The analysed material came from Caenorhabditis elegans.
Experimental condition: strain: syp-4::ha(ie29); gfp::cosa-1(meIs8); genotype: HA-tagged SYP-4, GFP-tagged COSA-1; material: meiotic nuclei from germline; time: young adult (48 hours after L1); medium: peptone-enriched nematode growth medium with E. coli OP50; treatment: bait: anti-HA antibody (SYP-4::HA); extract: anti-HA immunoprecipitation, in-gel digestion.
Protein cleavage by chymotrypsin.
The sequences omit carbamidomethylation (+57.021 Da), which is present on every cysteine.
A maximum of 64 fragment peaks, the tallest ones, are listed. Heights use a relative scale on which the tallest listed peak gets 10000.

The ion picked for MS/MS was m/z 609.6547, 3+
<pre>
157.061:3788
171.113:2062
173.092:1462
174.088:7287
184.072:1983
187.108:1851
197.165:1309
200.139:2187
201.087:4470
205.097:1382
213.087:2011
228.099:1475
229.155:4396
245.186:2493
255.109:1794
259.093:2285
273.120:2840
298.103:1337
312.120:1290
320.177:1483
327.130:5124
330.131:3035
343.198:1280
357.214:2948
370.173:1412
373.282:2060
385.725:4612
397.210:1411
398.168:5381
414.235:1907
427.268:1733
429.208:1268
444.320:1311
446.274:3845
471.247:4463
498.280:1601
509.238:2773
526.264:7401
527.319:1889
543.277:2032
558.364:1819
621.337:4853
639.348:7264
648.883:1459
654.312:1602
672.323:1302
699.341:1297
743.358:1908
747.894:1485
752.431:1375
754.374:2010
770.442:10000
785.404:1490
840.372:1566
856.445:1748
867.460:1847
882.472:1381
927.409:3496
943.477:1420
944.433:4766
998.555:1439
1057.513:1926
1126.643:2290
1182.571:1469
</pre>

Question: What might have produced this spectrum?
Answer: NSAEEAVKDIPDNAKLL (very high, 99%)

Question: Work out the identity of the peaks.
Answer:
174.088  a2
184.072  b2-H2O
245.186  y2
255.109  b3-H2O
273.120  b3
312.120  int AEE-H2O
327.130  int PDN
330.131  int AEE
343.198  int VKD
357.214  int KDI
373.282  y3
385.725  y7^2
398.168  int PDNA
414.235  int AVKD
427.268  int NAKL
429.208  int DNAK
444.320  y4
526.264  int PDNAK
558.364  y5
639.348  int PDNAKL
648.883  y12^2
752.431  y7-H2O
770.442  y7
927.409  b9-NH3
944.433  b9
998.555  y9
1057.513  b10
1126.643  y10